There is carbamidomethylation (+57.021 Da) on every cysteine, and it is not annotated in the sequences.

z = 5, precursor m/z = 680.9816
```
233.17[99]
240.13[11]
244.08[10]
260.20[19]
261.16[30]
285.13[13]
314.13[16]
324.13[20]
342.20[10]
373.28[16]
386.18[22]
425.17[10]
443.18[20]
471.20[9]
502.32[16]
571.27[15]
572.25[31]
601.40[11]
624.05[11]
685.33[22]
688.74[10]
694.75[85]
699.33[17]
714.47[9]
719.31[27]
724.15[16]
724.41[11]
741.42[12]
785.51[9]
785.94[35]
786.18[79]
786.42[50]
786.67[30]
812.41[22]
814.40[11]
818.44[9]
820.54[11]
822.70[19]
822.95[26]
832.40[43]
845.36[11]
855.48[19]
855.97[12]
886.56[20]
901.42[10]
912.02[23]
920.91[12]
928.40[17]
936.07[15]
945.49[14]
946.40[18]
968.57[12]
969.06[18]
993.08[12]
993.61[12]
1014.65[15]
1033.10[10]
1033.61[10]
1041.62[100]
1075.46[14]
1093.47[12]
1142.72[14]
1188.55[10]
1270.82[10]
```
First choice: LFTFHADICTLPDTEKQIKKQTALVELLK, 99%
Formula: C155H254N38O45S
Error: +7.1 ppm
Share of listed intensity explained: 52%
Cleavages seen: 16 of 28
From protein: Albumin (ALB, P02769)
Residues: 529-557
Precursor neutral mass: 3399.872 Da
Stretches of unproven order: L1-F2, T3-D7, C9-L11, T14-E15, K16-I18, K20-Q21, L28-K29
Ion assignments:
233.17 a2+
260.20 y2+
261.16 b2+
285.13 internal-FH
314.13 internal-PDT
324.13 internal-HAD
342.20 internal-LVE
373.28 y3+
386.18 internal-TFH
443.18 internal-PDTE
471.20 internal-FHAD
502.32 y4+
571.27 internal-PDTEK
601.40 y5+
624.05 y16+++
694.75 y18+++
699.33 internal-PDTEKQ
714.47 y6+
785.51 y7+
814.40 b7-H2O+
820.54 y14++
832.40 b7+
886.56 y8+
945.49 b8+
993.08 y17++
1033.10 y18-NH3++
1041.62 y18++
1142.72 y10+
1188.55 b10-H2O+
1270.82 y11+

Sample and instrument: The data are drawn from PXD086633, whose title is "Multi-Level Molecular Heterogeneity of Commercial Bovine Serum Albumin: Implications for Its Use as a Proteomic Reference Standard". This one is from Bos taurus. Conditions of this sample: material: commercial serum albumin preparation; commercial source: Merck-Sigma; extract: reduced, carbamidomethylated, trypsin digest. Proteins were subjected to digestion with trypsin. Instrument = Q Exactive; fragmentation = HCD.